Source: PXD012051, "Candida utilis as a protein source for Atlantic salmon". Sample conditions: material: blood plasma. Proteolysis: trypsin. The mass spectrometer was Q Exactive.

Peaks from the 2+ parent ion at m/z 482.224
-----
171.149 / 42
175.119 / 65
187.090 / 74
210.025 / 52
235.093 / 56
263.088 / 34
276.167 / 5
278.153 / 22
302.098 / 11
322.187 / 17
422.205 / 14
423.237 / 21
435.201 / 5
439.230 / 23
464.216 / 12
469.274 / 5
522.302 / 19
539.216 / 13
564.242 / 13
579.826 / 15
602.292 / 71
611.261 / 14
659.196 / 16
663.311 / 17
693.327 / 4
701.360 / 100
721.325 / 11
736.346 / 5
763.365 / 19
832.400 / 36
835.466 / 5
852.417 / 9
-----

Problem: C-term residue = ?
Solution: Arginine, written R.

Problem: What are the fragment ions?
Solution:
y(1)	175.119
a(2)	235.093
b(2)	263.088
y(2)	276.167
y(3)-NH3	422.205
y(3)	439.230
y(4)	602.292
y(5)	701.360
y(6)	832.400

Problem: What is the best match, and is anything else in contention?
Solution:
- MMVYYTR (prob. 99%)

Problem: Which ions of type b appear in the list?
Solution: b2.

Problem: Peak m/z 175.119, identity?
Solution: The signal at m/z 175.119 is annotated y(1): the last residue (R), charge 1+.

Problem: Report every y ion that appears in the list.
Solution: y1, y2, y3, y4, y5 and y6.